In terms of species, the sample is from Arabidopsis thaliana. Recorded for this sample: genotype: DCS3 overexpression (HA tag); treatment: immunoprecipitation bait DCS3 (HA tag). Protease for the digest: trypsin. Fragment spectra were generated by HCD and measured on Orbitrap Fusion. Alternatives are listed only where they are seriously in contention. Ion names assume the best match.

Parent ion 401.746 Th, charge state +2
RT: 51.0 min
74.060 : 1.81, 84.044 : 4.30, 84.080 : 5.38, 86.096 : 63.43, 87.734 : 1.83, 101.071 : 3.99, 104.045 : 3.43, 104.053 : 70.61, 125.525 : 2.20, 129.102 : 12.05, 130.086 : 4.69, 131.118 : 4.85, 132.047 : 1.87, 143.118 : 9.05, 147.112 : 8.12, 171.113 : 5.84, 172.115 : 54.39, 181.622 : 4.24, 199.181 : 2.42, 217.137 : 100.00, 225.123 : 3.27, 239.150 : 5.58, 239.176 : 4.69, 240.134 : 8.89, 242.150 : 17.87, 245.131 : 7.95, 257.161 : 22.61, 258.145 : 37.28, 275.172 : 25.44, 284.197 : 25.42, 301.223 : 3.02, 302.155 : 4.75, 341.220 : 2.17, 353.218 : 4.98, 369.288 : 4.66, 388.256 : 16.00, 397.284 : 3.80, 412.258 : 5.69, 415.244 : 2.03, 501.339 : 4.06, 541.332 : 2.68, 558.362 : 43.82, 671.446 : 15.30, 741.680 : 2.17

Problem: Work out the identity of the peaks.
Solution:
mz,ion
147.11,y1 +K
275.17,y2 +Q
388.26,y3 +I
501.34,y4 +L
558.36,y5 +G
671.45,y6 +L
245.13,b2 +ML
302.16,b3 +G
415.24,b4 +L
129.10,y1-H2O
130.09,y1-NH3
257.16,y2-H2O
258.15,y2-NH3
541.33,y5-NH3
217.14,a2
143.12,int(LG-CO)
171.11,int(LG)
242.15,int(IQ)
284.20,int(LGL)
397.28,int(LGLI)
412.26,int(GLIQ)
84.04,imm Q-NH3
84.08,imm K-NH3
86.10,imm L/I
101.07,imm Q
104.05,imm M

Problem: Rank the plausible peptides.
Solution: MLGLIQK
Match confidence: 99%

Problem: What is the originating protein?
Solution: DExH-box ATP-dependent RNA helicase DExH12 (BRR2A, Q9SYP1), residues 124 to 130 (shared; other genes: 3).

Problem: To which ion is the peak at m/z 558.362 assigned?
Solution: That peak, m/z 558.362, is y5: the last 5 residues (GLIQK), charge 1+.